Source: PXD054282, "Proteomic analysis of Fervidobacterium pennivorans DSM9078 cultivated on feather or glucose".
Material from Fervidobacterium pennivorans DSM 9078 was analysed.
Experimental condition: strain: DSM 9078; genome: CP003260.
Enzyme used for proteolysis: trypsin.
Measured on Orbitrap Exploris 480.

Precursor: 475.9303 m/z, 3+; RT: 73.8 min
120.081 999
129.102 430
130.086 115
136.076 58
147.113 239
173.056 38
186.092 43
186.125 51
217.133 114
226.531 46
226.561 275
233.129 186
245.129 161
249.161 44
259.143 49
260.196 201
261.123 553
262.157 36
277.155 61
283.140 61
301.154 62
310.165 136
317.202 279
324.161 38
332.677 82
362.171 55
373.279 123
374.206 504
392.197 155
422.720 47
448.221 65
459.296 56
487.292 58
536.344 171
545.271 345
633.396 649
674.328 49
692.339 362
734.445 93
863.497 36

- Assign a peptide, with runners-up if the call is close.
  DGKPFFTPYIIK
Posterior probability: 0.99

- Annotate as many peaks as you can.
  Imm-F (120.081) | y5 (633.396) | internal PY (261.123) | internal PYI (374.206) | y1-H2O (129.102) | b6 (692.339) | b5 (545.271) | y5²⁺ (317.202) | y1 (147.113) | y2 (260.196) | internal PY-CO (233.129) | y4 (536.344) | internal PF (245.129) | internal PFF (392.197) | y3 (373.279) | y1-NH3 (130.086) | internal PF-CO (217.133) | y6 (734.445) | b3 (301.154) | b3-H2O (283.140) | internal YI (277.155) | Imm-Y (136.076) | internal PYII (487.292) | internal TPY (362.171) | internal GK (186.125) | b6-H2O (674.328) | internal YI-CO (249.161) | b2 (173.056) | y7-H2O (863.497)

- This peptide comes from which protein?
  5'-nucleotidase/2',3'-cyclic phosphodiesterase-like hydrolase (Ferpe_0915, H9UBY3), residues 132 to 143.

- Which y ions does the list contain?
  y1, y2, y3, y4, y5 and y6.